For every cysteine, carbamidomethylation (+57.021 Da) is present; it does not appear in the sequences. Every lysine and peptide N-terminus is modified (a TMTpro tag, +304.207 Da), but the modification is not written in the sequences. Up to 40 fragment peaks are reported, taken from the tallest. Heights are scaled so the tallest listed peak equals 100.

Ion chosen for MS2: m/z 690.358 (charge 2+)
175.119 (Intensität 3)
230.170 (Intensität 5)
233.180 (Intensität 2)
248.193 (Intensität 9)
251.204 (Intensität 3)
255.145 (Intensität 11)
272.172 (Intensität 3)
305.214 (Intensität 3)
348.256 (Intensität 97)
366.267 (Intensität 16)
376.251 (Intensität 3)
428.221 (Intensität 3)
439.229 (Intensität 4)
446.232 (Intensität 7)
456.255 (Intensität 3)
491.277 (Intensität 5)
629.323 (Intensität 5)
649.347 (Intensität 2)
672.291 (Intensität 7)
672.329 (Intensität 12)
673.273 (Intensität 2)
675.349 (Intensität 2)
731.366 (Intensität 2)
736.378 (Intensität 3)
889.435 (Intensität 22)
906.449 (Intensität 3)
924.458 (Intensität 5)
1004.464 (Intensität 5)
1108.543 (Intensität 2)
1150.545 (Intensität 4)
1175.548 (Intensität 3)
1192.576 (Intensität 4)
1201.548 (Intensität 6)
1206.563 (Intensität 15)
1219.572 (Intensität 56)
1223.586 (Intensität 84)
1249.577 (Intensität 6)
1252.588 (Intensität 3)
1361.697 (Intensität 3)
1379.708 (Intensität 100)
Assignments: y1+ 175.12, y2+ 272.17, y4+ 456.26, y7+ 731.37, y9+ 889.44, y10+ 1004.46, b1+ 376.25, b2+ 491.28, b4+ 649.35, b5+ 736.38, b7+ 924.46, b9+ 1108.54, y2-NH3+ 255.15, y4-NH3+ 439.23, b7-H2O+ 906.45, a1+ 348.26, parent+ 1379.71, tag ion 305.21
ID: ADSASTSPSPR
Conf.: 99%
Modified residues: only the fixed ones | Calculated mass: 1378.7013 Da | Explained intensity: 52% | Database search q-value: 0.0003 | Source protein: G protein-regulated inducer of neurite outgrowth 1 (Gprin1, A0A8I6AJM0) | Precursor neutral mass: 1378.701 Da | Stretches of unproven order: S3-A4, T6-S7, P8-S9

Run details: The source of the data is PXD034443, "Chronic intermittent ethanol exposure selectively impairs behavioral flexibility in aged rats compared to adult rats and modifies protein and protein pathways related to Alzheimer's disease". Sample origin: Rattus norvegicus. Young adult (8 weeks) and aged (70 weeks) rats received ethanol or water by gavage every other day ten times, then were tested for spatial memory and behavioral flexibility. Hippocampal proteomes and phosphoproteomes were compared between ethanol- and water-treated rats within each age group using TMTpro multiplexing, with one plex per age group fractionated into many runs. Conditions of this sample: material: hippocampus; time: aged (70 weeks old at start); extract: phosphopeptide enrichment; tmt mix: ethanol gavage and water gavage rats; fraction: 5. Proteolysis was carried out with trypsin. Measured on Q Exactive HF.